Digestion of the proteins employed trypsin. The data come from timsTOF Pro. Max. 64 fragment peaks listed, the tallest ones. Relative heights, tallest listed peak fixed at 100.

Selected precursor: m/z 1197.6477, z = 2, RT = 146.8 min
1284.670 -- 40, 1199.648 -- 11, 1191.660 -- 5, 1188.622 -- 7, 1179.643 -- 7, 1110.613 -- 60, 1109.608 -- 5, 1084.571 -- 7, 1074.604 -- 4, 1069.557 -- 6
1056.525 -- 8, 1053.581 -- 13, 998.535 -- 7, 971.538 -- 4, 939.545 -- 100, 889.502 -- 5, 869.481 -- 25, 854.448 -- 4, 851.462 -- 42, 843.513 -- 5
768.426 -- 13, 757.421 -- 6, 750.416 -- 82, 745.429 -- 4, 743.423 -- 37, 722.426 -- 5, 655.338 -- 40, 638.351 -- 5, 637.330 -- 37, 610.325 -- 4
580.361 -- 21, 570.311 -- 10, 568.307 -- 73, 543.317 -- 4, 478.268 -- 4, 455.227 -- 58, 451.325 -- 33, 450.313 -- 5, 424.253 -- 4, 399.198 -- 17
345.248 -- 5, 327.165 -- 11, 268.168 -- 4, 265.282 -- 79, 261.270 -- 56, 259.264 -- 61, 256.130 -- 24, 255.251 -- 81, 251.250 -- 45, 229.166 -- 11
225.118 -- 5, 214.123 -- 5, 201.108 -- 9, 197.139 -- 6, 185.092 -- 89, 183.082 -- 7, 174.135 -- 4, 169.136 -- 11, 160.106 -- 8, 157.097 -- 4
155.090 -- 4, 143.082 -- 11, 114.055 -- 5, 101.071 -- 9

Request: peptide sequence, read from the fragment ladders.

From precursor m/z 1197.6477 and charge 2+, the neutral mass comes to 2393.281 Da.

The y ladder begins at 19.018 (water plus a proton) and is read from the C-terminus:
y1 451.325: +432.307 = K(+304.21)
y2 580.361: +129.036 = E
y3 743.423: +163.062 = Y
y5 939.545: +196.122 = maybe P + V; order not shown
y6 1053.581: +114.036 = N
Last y -> MH+ (whole peptide): 1340.71 = a gap, not read here

The b-ion series, read from the N-terminus, with a start of 1.007 (one proton):
b1 114.055: +113.048 = A with the terminal +42.01
b2 185.092: +71.037 = A
b3 256.130: +71.038 = A
b4 327.165: +71.035 = A
b5 455.227: +128.062 = Q
b6 568.307: +113.080 = L/I
b7 655.338: +87.031 = S
b8 768.426: +113.088 = L/I
b9 869.481: +101.055 = T
b11 1110.613: +241.132 = maybe L/I + Q; order not shown
b13 1284.670: +174.057 = possibly S + S

The complement of y 1053.581 lies 57.04 from b 1284.670: G

These steps get as far as (ac)-AAAAQLSLT<gap 241.132><gap 174.057>GN<gap 196.122>YEK(tmtpro), leaving the gaps open. Each L may be isoleucine.

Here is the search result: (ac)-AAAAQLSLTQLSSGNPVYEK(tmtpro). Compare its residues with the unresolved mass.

QL weighs 241.143, for the gap of 241.132.
SS weighs 174.064, for the gap of 174.057.
PV weighs 196.121, for the gap of 196.122.
Its calculated mass is 2393.276 Da, and the precursor gives 2393.281.

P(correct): 0.99
Peaks accounted for: 101.07 is immonium Q; 114.06 is b1; 143.08 is int AA; 157.10 is a2; 185.09 is b2; 256.13 is b3; 327.17 is b4; 451.33 is y1; 455.23 is b5; 568.31 is b6; 580.36 is y2; 637.33 is b7-18; 655.34 is b7; 743.42 is y3; 750.42 is b8-18; 768.43 is b8; 851.46 is b9-18; 869.48 is b9; 939.55 is y5; 1053.58 is y6; 1110.61 is b11; 1179.64 is b12-18; 1188.62 is precursor-18^2+; 1284.67 is b13